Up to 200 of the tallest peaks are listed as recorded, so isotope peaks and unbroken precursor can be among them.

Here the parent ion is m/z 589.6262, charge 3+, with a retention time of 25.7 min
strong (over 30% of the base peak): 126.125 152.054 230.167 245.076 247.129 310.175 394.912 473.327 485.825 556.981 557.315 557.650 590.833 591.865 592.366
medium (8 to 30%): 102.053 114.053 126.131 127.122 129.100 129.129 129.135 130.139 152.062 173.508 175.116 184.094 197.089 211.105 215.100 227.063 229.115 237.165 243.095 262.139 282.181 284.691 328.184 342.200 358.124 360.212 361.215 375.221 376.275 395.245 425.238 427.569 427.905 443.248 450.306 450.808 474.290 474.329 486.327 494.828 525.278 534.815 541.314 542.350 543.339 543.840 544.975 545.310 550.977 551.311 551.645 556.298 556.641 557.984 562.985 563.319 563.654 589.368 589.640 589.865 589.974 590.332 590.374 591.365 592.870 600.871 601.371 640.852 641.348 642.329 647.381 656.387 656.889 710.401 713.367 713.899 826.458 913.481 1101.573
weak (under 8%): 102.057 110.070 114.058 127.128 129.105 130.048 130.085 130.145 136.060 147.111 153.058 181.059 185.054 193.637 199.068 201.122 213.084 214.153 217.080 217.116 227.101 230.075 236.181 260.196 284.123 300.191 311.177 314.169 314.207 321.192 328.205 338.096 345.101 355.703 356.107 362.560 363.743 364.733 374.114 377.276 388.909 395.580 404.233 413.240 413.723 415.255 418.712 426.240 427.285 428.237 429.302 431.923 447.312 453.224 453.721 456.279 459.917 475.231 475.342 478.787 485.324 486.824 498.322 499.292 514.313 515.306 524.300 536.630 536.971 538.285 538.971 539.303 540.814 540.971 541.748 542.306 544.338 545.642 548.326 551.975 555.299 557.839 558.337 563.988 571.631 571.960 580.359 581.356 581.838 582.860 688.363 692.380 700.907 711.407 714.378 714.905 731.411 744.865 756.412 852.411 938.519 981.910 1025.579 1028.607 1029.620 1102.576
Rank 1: (ac)-AEDEPDAK(tmt)S(ph)PK(tmt)
Confidence: confident, 99%
Chemical formula: C67[13C]8H122N15[15N]2O29P
Theoretical neutral mass: 1765.8541 Da
Precursor mass error: +1.5 ppm
Intensity explained: 32%
Backbone bonds with an ion: 8 of 10
Protein: DNA-binding protein RFX5 (RFX5, P48382)
Species: Homo sapiens
Annotated peaks: 591.87: y(7)-H3PO4(2+) | 473.33: y(2) | 592.37: y(7)-H3PO4(2+) 13C | 485.83: y(5)-H3PO4(2+) | 230.17: tag ion | 126.13: tag reporter | 543.34: y(6)-H3PO4(2+) | 376.28: y(1) | 450.31: y(4)-H3PO4(2+) | 486.33: y(5)-H3PO4(2+) 13C | 129.13: tag reporter | 640.85: y(7)(2+) | 215.10: a(2) | 130.14: tag reporter | 592.87: y(7)-H3PO4(2+) 13C2 | 358.12: b(3) | 641.35: y(7)(2+) 13C | 713.90: y(9)-H3PO4(2+) | 474.33: y(2) 13C | 450.81: y(4)-H3PO4(2+) 13C | 127.12: tag reporter | 543.84: y(6)-H3PO4(2+) 13C | 114.05: b(1) | 243.10: b(2) | 656.39: y(8)-H3PO4(2+) | 237.17: y(2)(2+) | 126.13: tag reporter | 656.89: y(8)-H3PO4(2+) 13C | 129.14: tag reporter | 542.35: y(3)-H3PO4 | 534.82: y(5)(2+) | 377.28: y(1) 13C | 544.34: y(6)-H3PO4(2+) 13C2 | 127.13: tag reporter | 130.15: tag reporter | 499.29: y(4)(2+) | 486.82: y(5)-H3PO4(2+) 13C2 | 284.12: internal PDA

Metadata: The sample originates from Homo sapiens. Recorded for this sample: material: pituitary tumour tissue; clinical group: non-functioning pituitary tumour; extract: TiO2 phosphopeptide enrichment; tmt channels: non-invasive/non-recurrent (126), invasive (127, 129), recurrent (130); fraction: bRPLC fraction 4. Peptides were generated by digestion with trypsin. Instrument: LTQ Orbitrap; fragmentation: HCD.